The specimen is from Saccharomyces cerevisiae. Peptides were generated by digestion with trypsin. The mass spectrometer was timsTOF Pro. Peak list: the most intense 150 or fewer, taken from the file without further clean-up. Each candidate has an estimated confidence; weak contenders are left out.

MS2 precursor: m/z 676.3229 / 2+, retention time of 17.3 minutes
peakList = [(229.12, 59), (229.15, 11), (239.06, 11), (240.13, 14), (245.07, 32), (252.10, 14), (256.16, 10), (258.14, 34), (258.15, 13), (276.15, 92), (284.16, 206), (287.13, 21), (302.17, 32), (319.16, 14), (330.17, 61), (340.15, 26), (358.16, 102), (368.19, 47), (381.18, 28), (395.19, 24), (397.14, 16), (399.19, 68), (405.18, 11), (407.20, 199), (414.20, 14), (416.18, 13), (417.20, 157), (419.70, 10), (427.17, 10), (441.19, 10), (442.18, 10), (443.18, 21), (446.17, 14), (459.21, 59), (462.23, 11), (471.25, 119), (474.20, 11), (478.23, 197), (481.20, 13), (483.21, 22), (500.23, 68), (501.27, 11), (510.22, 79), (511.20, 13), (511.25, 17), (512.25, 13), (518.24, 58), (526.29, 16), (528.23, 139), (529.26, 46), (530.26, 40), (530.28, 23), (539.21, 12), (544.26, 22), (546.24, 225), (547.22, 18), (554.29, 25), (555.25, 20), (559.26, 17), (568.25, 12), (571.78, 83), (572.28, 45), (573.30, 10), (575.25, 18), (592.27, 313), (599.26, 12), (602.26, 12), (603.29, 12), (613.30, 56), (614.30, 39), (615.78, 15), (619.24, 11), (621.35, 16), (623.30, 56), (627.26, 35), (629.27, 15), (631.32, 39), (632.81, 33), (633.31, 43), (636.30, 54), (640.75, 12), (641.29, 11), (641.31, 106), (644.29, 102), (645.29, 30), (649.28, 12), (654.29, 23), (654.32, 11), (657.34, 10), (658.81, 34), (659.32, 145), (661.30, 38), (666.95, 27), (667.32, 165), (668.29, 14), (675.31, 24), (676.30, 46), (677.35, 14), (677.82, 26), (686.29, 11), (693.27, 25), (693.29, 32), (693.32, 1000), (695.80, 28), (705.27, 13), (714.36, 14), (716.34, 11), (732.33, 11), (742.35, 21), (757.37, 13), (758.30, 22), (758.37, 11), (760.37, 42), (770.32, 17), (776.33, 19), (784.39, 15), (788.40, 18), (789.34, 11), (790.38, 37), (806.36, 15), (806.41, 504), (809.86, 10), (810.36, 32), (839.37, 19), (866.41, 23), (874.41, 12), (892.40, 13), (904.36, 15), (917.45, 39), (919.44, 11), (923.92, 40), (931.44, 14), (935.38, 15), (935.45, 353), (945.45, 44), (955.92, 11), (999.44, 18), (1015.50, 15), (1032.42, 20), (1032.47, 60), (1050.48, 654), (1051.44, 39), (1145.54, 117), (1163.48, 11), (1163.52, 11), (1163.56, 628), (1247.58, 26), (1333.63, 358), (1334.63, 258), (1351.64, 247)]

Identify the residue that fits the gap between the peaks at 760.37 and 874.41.
The interval measures 114.04 and matches asparagine (N), residue mass 114.04.

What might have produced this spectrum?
{"STLDELTNAMEK": 0.99}

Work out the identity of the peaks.
276.15 y2, 407.20 y3, 478.23 y4, 592.27 y5, 693.32 y6, 806.41 y7, 935.45 y8, 1050.48 y9, 1163.56 y10, 632.81 y11 2+, 302.17 b3, 417.20 b4, 546.24 b5, 659.32 b6, 760.37 b7, 874.41 b8, 945.45 b9, 258.15 y2-H2O, 575.25 y5-NH3, 788.40 y7-H2O, 395.19 y7-NH3 2+, 917.45 y8-H2O, 1032.47 y9-H2O, 1145.54 y10-H2O, 1247.58 y11-NH3, 284.16 b3-H2O, 399.19 b4-H2O, 528.23 b5-H2O, 641.31 b6-H2O, 742.35 b7-H2O, 518.24 a5, 631.32 a6, 667.32 prec-H2O 2+, 1351.64 prec, 229.12 internal LD, 245.07 internal DE, 287.13 internal TNA, 330.17 internal TLD, 340.15 internal LDE-H2O, 358.16 internal LDE, 446.17 internal NAME, 471.25 internal LDEL, 633.31 y11 2+ isotope

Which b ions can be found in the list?
b3, b4, b5, b6, b7, b8 and b9.

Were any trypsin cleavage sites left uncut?
None were missed.

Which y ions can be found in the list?
y2, y3, y4, y5, y6, y7, y8, y9, y10 and y11.

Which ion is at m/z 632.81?
m/z 632.81 is due to y11 2+, that is, the last 11 residues (TLDELTNAMEK), charge 2+.